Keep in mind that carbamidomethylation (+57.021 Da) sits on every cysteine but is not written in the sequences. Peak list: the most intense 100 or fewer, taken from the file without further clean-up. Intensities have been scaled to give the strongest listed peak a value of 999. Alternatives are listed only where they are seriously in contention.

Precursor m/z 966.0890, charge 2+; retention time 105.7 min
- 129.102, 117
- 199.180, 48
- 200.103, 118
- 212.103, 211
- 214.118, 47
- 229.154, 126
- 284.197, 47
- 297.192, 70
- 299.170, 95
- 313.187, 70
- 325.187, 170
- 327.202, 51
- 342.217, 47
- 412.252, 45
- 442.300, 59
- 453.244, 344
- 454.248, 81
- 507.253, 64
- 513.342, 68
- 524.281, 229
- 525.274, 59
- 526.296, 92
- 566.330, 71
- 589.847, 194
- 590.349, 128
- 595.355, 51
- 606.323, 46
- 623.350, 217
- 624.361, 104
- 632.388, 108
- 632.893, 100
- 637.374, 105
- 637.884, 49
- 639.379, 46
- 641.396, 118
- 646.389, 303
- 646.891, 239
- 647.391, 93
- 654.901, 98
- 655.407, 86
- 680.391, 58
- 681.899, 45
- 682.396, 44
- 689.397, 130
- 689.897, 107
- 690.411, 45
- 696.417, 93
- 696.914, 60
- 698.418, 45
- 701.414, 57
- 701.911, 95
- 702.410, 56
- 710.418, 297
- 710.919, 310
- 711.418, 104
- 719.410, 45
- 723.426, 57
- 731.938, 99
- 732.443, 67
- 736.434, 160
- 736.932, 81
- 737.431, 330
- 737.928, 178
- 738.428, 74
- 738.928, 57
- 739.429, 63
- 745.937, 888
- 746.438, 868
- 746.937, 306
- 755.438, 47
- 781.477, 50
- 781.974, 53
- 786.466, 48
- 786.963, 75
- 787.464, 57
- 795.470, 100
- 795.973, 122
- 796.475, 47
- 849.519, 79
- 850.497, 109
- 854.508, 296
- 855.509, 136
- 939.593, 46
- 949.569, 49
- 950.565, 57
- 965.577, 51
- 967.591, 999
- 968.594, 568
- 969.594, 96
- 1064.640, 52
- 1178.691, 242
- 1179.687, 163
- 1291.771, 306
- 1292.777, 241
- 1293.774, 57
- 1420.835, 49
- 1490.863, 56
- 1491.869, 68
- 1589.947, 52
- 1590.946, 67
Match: KVTIAQGGVLPNIQAVLLP
Estimated confidence: 0.99
Close rivals: none found
Formula: C89H155N23O24; Error: +1.0 ppm; Bond coverage: 13 of 18; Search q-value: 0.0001; Stretches of unproven order: K1-I4, L10-P11, L18-P19
What each peak is:
m/z 200.103: int AQ
m/z 212.103: int PN
m/z 214.118: int GGV
m/z 229.154: y2
m/z 284.197: int AVL
m/z 299.170: int QAV
m/z 313.187: int IAQ
m/z 325.187: int LPN
m/z 327.202: int GGVL
m/z 412.252: int IQAV
m/z 442.300: b4
m/z 453.244: int PNIQ
m/z 454.248: int PNIQ iso1
m/z 513.342: b5
m/z 524.281: int PNIQA
m/z 589.847: b12 2+
m/z 590.349: b12 2+ iso1
m/z 623.350: int PNIQAV
m/z 641.396: b6
m/z 646.389: b13 2+
m/z 646.891: b13 2+ iso1
m/z 647.391: b13 2+ iso2
m/z 698.418: b7
m/z 701.414: b14-H2O 2+
m/z 701.911: b14-NH3 2+
m/z 702.410: b14-NH3 2+ iso1
m/z 710.418: b14 2+
m/z 710.919: b14 2+ iso1
m/z 711.418: b14 2+ iso2
m/z 737.431: b8-H2O
m/z 738.428: b8-H2O iso1
m/z 739.429: b8-H2O iso2
m/z 745.937: b15 2+
m/z 746.438: b15 2+ iso1
m/z 746.937: b15 2+ iso2
m/z 755.438: b8
m/z 786.466: b16-H2O 2+
m/z 786.963: b16-NH3 2+
m/z 787.464: b16-NH3 2+ iso1
m/z 795.470: b16 2+
m/z 795.973: b16 2+ iso1
m/z 796.475: b16 2+ iso2
m/z 850.497: y8-NH3
m/z 854.508: b9
m/z 855.509: b9 iso1
m/z 950.565: b10-NH3
m/z 1064.640: b11
m/z 1178.691: b12
m/z 1179.687: b12 iso1
m/z 1291.771: b13
m/z 1292.777: b13 iso1
m/z 1293.774: b13 iso2
m/z 1490.863: b15
m/z 1491.869: b15 iso1
m/z 1589.947: b16
m/z 1590.946: b16 iso1

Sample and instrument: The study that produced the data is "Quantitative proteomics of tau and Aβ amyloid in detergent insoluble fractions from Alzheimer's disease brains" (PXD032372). The sample under study is from Homo sapiens. Recorded for this sample: material: frontal cortex; clinical group: Alzheimer's disease. Protease: Lys-N. Note that the data were acquired on Orbitrap Eclipse with HCD fragmentation.